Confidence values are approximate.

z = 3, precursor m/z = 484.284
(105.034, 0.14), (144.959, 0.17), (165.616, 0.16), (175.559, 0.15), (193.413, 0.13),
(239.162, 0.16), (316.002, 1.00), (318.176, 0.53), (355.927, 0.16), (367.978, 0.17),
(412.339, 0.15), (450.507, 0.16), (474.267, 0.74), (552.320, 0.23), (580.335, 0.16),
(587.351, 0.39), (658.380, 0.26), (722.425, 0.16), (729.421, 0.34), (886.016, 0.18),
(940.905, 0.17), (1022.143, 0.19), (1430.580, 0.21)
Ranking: {"LGPLAGAAAAALGVGGGK": 0.90}
Mods: none; Chemical formula: C64H111N19O19; Calculated monoisotopic mass: 1449.8304 Da; Share of listed intensity explained: 42%; Bond coverage: 6 of 17; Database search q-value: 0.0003; Species: Chlamydomonas reinhardtii; Measured neutral mass: 1449.830 Da
Peaks accounted for: 474.267 -> y6, 318.176 -> y4, 587.351 -> y7, 729.421 -> y9, 658.380 -> y8, 580.335 -> b7, 722.425 -> b9

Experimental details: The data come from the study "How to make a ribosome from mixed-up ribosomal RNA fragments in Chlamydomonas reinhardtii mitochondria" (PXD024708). Taxon: Chlamydomonas reinhardtii. Proteins were cut into peptides with trypsin. Spectra were acquired on Q Exactive.